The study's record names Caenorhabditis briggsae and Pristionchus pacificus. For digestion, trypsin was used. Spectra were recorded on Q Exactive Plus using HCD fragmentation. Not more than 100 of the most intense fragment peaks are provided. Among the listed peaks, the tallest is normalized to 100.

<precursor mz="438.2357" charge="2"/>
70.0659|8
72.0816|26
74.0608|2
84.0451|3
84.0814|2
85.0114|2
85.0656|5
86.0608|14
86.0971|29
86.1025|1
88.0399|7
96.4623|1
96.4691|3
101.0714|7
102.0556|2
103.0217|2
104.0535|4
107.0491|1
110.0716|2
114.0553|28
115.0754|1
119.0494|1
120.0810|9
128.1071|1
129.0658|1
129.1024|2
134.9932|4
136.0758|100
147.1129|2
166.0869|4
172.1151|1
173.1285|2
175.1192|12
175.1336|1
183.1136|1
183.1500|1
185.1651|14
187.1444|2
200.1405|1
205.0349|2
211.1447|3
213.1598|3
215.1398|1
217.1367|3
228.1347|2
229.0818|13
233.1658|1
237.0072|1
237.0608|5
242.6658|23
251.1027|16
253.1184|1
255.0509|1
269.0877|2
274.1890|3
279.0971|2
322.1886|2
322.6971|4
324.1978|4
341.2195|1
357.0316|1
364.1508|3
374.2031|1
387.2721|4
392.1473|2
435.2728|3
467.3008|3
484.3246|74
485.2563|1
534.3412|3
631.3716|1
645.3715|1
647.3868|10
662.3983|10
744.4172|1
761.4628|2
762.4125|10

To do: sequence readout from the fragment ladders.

For the precursor at m/z 438.2357 in charge state 2+, the neutral mass is 874.457 Da.

y series, read from the C-terminus, beginning at water plus a proton (19.018):
y1 175.1192: +156.1014 = R
y2 274.1890: +99.0698 = V
y3 387.2721: +113.0831 = L/I
y4 484.3246: +97.0525 = P
y5 647.3868: +163.0622 = Y
y6 762.4125: +115.0257 = D
Subtract the last y ion from the whole peptide (MH+): 113.05 = A with the terminal +42.01

b ions read from the N-terminal end; the starting point is a proton (1.007):
b1 114.0553: +113.0480 = A with the terminal +42.01
b2 229.0818: +115.0265 = D
b3 392.1473: +163.0655 = Y

Match = (ac)-ADYPLVR, mass (calc.) = 874.455 Da. The masses do not tell L from I, so that choice is not read from the ladders.

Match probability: 0.99
Annotated peaks: Imm-P (70.0659), Imm-V (72.0816), a1 (86.0608), Imm-L/I (86.0971), Imm-D (88.0399), b1 (114.0553), Imm-Y (136.0758), y1 (175.1192), int(PL-CO) (183.1500), int(LV-CO) (185.1651), int(PL) (211.1447), int(LV) (213.1598), b2 (229.0818), y4++ (242.6658), int(DY-CO) (251.1027), y2 (274.1890), int(DY) (279.0971), y5++ (324.1978), a3 (364.1508), y3 (387.2721), b3 (392.1473), y4-NH3 (467.3008), y4 (484.3246), y5 (647.3868), y6 (762.4125)